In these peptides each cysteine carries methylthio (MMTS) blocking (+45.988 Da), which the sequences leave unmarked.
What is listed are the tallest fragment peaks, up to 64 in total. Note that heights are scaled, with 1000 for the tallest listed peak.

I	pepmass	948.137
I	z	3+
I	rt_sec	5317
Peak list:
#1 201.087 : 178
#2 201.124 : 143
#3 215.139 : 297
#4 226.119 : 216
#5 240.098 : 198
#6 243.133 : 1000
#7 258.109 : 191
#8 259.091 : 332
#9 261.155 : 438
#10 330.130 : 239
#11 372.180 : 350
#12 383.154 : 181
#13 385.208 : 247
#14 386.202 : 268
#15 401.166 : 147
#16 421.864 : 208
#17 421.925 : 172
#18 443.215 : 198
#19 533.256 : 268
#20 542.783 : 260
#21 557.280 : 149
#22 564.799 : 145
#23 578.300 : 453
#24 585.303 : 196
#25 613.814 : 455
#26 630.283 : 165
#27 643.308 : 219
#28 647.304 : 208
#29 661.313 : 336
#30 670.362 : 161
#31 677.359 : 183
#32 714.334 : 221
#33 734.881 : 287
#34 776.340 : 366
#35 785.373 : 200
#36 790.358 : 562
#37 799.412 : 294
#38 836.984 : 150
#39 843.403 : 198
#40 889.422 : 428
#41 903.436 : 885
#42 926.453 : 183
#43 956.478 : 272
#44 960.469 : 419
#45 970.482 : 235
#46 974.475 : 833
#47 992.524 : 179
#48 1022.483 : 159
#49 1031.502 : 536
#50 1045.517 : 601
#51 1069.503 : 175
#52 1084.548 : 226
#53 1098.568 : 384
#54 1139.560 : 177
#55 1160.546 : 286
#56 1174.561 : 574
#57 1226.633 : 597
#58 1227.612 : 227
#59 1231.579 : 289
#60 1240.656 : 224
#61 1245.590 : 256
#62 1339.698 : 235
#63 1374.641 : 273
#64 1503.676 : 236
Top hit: LEVEKDELQAALEEAEAALEQEE(+14.02)NK - 65%; else LEVEKDELQAALEEAEAALEQE(+14.02)ENK - 25%
Precursor neutral mass: 2841.389 Da
Peak identities for the first candidate:
y2+	261.155
y4+	533.256
y5+	661.313
y6+	790.358
y7+	903.436
y8+	974.475
y9+	1045.517
y10+	1174.561
y11+	1245.590
y12+	1374.641
y13+	1503.676
b2+	243.133
b7+	843.403
b8+	956.478
b9+	1084.548
b9++	542.783
b10++	578.300
b11+	1226.633
b11++	613.814
b12+	1339.698
b12++	670.362
b13++	734.881
b14++	799.412
b18++	970.482
y3-H2O+	386.202
y5-H2O+	643.308
y7-H2O++	443.215
b17-NH3++	926.453
a2+	215.139
int(EA)	201.087
int(EQ-H2O)	240.098
int(EQ)	258.109
int(EE)	259.091
int(EEA)	330.130
int(QEE(+14.02)-H2O)	383.154
int(AALE)	385.208
int(QEE(+14.02))	401.166

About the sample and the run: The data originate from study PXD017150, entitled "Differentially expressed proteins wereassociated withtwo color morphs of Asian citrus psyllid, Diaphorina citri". Taxon: Diaphorina citri. Proteins were proteolysed with trypsin. Recorded on Q Exactive.